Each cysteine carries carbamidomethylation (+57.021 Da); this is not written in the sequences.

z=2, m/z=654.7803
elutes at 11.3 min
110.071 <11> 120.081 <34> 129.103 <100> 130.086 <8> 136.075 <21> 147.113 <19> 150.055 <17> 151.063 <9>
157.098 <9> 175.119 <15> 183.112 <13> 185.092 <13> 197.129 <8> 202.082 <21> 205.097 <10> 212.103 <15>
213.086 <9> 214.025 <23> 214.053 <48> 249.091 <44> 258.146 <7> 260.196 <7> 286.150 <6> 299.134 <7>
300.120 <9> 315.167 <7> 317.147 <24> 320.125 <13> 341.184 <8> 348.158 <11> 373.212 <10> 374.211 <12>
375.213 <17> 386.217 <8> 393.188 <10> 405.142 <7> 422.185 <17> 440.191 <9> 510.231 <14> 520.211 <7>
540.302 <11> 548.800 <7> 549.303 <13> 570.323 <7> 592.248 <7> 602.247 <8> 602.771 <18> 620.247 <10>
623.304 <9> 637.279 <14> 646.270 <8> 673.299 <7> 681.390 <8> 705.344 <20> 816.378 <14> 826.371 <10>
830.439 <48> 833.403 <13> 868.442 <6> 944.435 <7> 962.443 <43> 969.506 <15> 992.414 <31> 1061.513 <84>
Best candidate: FGDYHKEDPNS
Assignment confidence: firm, 99%
Close rivals: nothing close
Mods: none
Molecular formula: C57H77N15O21
Theoretical neutral mass: 1307.5418 Da
Matched intensity: 21%
Source protein: Protein transport protein Sec23A (sec23a, Q7SZE5)
Residues: 557-567
Protein's organism: Danio rerio
Residues the ladder does not order: F1-G2, K6-D8, P9-S11
Assignments: 317.15 is y3; 826.37 is y7; 205.10 is b2; 320.13 is b3; 620.25 is b5; 992.41 is b8; 202.08 is y2-H2O; 299.13 is y3-H2O; 300.12 is y3-NH3; 592.25 is a5; 646.27 is p-NH3 2+; 510.23 is internal-HKED; 110.07 is H immonium; 120.08 is F immonium; 136.08 is Y immonium

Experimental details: The material is from Danio rerio. The sample: material: gastrointestinal tract. Protein cleavage by trypsin. Tandem mass spectra were obtained on Q Exactive HF by means of HCD fragmentation.